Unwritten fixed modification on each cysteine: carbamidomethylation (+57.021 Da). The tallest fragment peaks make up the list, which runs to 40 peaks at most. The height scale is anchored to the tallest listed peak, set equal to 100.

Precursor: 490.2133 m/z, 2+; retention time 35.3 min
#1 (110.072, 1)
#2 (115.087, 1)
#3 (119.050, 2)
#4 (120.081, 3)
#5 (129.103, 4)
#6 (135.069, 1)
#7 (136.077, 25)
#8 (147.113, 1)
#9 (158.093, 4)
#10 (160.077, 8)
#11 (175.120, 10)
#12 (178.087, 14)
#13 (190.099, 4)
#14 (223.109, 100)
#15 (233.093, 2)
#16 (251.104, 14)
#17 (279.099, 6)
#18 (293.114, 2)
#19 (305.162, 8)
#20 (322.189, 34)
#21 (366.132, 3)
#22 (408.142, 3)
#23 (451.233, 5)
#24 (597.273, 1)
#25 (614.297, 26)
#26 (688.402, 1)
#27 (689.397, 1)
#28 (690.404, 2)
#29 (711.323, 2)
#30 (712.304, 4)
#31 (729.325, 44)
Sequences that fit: {"SYDYQ(+0.98)FR": "confident, 99%"}
Modifications: deamidation on Q5; Monoisotopic mass: 978.4083 Da; Precursor error: +3.8 ppm; Matched intensity: 87%; Bond coverage: 5 of 6; Protein match: WD and tetratricopeptide repeats protein 1 (WDTC1, Q8N5D0); Location: 523-529; Species: Homo sapiens; Precursor neutral mass: 978.412 Da; Stretches of unproven order: S1-Y2
Fragment ions:
| m/z | ion |
|---|---|
| 175.120 | y1 |
| 322.189 | y2 |
| 451.233 | y3 |
| 614.297 | y4 |
| 729.325 | y5 |
| 251.104 | b2 |
| 366.132 | b3 |
| 158.093 | y1-NH3 |
| 305.162 | y2-NH3 |
| 597.273 | y4-NH3 |
| 712.304 | y5-NH3 |
| 233.093 | b2-H2O |
| 223.109 | a2 |
| 279.099 | internal-YD |
| 293.114 | internal-YQ(+0.98) |
| 408.142 | internal-DYQ(+0.98) |
| 120.081 | imm. F |
| 136.077 | imm. Y |

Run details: The sample was prepared from Homo sapiens. Protein cleavage by trypsin. Fragmentation by HCD.